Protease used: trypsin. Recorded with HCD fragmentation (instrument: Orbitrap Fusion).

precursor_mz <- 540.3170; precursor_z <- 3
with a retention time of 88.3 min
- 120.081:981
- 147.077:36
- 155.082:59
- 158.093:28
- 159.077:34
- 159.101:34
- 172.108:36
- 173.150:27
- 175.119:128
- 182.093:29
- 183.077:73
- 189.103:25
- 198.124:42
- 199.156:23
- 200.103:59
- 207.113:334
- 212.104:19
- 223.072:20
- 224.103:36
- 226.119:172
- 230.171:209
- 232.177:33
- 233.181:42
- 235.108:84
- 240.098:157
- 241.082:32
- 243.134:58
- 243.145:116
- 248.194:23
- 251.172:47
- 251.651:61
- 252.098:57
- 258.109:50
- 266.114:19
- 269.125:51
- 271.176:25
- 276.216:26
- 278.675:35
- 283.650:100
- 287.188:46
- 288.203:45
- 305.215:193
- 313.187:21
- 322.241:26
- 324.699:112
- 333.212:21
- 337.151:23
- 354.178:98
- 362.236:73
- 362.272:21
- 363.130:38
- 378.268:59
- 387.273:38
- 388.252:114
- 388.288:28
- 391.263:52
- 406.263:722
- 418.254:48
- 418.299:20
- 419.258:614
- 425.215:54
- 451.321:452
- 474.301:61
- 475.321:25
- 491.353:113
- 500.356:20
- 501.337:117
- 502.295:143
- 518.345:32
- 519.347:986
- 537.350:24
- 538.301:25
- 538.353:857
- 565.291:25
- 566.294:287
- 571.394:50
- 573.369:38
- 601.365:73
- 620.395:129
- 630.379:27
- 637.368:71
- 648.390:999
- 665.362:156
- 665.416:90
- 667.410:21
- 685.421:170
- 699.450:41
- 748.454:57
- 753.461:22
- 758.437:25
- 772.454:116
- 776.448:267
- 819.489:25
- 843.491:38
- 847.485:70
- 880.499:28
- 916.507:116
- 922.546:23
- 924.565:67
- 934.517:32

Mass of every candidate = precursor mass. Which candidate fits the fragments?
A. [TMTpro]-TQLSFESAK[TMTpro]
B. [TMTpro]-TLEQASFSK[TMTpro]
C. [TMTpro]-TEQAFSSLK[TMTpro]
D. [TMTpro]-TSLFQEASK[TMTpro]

Answer B: [TMTpro]-TLEQASFSK[TMTpro]. The b and y ion matches total 2 for A, 11 for B, 2 for C and 4 for D.

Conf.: confident, 99%
Fragment assignments: 120.081 (imm. F), 159.077 (int(AS)), 172.108 (int(QA-CO)), 200.103 (int(QA)), 207.113 (int(SF-CO)), 235.108 (int(SF)), 240.098 (int(EQ-H2O)), 243.134 (int(LE)), 258.109 (int(EQ)), 305.215 (whole tag), 378.268 (a1), 406.263 (b1), 451.321 (y1), 491.353 (a2), 501.337 (b2-H2O), 519.347 (b2), 538.353 (y2), 620.395 (a3), 630.379 (b3-H2O), 648.390 (b3), 667.410 (y3-H2O), 685.421 (y3), 748.454 (a4), 758.437 (b4-H2O), 772.454 (y4), 776.448 (b4), 819.489 (a5), 843.491 (y5), 847.485 (b5), 916.507 (b6-H2O), 934.517 (b6)